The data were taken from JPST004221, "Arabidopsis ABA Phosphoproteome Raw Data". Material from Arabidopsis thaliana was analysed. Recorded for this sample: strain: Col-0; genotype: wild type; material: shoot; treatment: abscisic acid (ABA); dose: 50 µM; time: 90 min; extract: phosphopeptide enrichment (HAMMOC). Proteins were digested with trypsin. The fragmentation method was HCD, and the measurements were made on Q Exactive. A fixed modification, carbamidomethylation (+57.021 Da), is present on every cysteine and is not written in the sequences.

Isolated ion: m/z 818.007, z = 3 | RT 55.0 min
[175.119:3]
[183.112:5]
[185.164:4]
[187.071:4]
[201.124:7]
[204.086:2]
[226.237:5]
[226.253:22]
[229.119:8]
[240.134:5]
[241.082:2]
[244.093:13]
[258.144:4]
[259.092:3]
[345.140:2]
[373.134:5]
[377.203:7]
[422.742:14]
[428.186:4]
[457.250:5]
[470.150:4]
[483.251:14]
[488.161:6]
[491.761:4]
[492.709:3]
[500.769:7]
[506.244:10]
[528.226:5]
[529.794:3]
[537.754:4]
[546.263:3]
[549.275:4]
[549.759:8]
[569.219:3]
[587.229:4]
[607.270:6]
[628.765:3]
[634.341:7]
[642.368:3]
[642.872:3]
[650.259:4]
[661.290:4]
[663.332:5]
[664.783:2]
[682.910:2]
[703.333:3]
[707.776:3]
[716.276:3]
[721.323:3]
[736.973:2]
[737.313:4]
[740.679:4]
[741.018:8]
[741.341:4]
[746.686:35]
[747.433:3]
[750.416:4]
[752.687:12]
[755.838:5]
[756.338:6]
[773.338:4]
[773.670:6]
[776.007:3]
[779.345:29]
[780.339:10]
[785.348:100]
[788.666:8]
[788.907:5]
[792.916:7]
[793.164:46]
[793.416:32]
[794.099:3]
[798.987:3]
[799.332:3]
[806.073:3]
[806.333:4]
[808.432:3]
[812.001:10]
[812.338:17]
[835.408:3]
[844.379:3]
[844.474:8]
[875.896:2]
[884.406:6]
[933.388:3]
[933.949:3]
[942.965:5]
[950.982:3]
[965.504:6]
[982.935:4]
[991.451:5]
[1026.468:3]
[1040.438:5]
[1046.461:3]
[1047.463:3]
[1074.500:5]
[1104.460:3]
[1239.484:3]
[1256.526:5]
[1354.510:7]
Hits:
1. GGEEDVEKS[+79.9663]LDDSS[+79.9663]PLKETEK - very likely
Mods: phosphorylation on S9 and phosphorylation on S14
Formula: C94H156N24O48P2
Calculated mass: 2450.9979 Da
Explained intensity: 48%
Backbone bonds with an ion: 15 of 20
Measured neutral mass: 2450.999 Da
Annotation:
187.071 int(GE)
201.124 int(VE-CO)
229.119 int(VE)
241.082 int(EE-H2O)
244.093 b3+
258.144 y2-H2O+
259.092 int(EE)
345.140 a4+
373.134 b4+
377.203 y3+
422.742 y7++
457.250 y8-H3PO4++
470.150 b5-H2O+
488.161 b5+
500.769 y9-H3PO4++
506.244 y4+
549.759 y9++
569.219 b6-H2O+
587.229 b6+
607.270 y10++
628.765 b12-H3PO4++
634.341 y5+
664.783 y11++
716.276 b7+
721.323 y12++
736.973 y18+++
737.313 y18+++ isotope
747.433 y6+
755.838 y13-H3PO4++
756.338 y13-H3PO4++ isotope
785.348 parent-H3PO4+++
812.001 parent-H2O+++
812.338 parent-NH3+++
844.379 b8+
844.474 y7+
884.406 y15-H3PO4++
933.388 y15++
933.949 y16-H3PO4++
982.935 y16++
991.451 y17-H3PO4++
1026.468 b10-H3PO4+
1040.438 y17++
1104.460 b20-H3PO4++
1239.484 b11+
1256.526 b12-H3PO4+
1354.510 b12+